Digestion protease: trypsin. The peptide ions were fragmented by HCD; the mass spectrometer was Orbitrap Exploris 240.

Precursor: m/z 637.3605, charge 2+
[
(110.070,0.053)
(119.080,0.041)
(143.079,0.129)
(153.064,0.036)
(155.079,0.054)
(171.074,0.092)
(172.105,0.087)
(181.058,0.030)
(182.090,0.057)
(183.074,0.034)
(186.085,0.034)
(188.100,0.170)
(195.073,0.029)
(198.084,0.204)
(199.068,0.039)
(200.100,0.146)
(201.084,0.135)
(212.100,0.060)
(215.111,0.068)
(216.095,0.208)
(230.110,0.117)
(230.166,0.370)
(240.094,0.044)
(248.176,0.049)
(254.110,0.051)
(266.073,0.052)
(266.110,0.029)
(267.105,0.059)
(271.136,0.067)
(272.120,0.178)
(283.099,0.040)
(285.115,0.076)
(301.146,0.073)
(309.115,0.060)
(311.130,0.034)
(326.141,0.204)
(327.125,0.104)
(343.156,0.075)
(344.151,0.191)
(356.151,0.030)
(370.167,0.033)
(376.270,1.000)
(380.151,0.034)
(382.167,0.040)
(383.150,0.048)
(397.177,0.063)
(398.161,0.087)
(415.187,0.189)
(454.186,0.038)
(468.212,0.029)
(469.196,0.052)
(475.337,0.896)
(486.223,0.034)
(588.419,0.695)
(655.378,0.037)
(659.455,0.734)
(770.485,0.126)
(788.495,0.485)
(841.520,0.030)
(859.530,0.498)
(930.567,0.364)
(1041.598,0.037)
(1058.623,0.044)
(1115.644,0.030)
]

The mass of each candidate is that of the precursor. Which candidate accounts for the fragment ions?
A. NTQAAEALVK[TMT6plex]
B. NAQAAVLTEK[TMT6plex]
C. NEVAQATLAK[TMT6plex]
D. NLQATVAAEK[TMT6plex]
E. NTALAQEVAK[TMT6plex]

A, that is, NTQAAEALVK[TMT6plex]. The matched b and y ions number 12 for A, 2 for B, 2 for C, 1 for D and 3 for E.

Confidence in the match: 0.99
Peak labels: 376.270 y1, 475.337 y2, 588.419 y3, 659.455 y4, 788.495 y5, 859.530 y6, 930.567 y7, 1058.623 y8, 216.095 b2, 344.151 b3, 415.187 b4, 486.223 b5, 770.485 y5-H2O, 841.520 y6-H2O, 1041.598 y8-NH3, 198.084 b2-H2O, 199.068 b2-NH3, 326.141 b3-H2O, 327.125 b3-NH3, 397.177 b4-H2O, 398.161 b4-NH3, 468.212 b5-H2O, 469.196 b5-NH3, 188.100 a2, 143.079 AA internal, 172.105 QA-CO internal, 183.074 AE-H2O internal, 200.100 QA internal, 201.084 AE internal, 212.100 TQ-H2O internal, 230.110 TQ internal, 254.110 AAE-H2O internal, 271.136 QAA internal, 272.120 AAE internal, 301.146 TQA internal, 343.156 AAEA internal, 230.166 cleaved tag